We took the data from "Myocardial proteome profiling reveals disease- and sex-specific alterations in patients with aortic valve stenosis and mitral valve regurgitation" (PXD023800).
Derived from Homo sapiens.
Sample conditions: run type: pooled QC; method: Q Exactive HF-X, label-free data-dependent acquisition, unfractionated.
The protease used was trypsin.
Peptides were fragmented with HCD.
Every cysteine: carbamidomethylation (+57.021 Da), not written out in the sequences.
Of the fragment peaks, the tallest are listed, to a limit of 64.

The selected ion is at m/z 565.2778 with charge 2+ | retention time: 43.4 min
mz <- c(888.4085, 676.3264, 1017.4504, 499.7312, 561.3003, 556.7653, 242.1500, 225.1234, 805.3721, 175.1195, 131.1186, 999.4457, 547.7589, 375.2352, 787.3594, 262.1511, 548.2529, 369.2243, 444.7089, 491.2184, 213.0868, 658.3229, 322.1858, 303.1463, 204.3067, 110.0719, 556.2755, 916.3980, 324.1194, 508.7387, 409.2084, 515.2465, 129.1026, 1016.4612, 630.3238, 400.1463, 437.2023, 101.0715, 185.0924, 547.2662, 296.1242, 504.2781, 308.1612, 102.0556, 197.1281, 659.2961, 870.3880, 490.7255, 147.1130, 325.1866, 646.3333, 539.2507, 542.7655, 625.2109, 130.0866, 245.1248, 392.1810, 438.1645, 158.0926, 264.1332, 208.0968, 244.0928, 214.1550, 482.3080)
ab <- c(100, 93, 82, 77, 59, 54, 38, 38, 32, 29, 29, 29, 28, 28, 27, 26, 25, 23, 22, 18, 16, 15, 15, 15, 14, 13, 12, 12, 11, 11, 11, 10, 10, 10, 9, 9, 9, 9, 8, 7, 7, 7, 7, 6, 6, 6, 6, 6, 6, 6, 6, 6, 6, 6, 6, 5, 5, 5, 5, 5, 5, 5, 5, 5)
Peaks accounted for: 175.12 -> y1 | 262.15 -> y2 | 375.24 -> y3 | 504.28 -> y4 | 561.30 -> y5 | 658.32 -> y6 | 787.36 -> y7 | 888.41 -> y8 | 444.71 -> y8++ | 1016.46 -> y9 | 508.74 -> y9++ | 242.15 -> b2 | 158.09 -> y1-NH3 | 245.12 -> y2-NH3 | 999.45 -> y9-NH3 | 499.73 -> y9-H2O++ | 225.12 -> b2-NH3 | 325.19 -> b3-H2O | 214.16 -> a2 | 556.28 -> parent-H2O++ | 556.77 -> parent-NH3++ | 101.07 -> imm Q | 102.06 -> imm E
Assignment: LQTEN[Ammonia-loss]GELSR (medium)
Observed mass: 1128.541 Da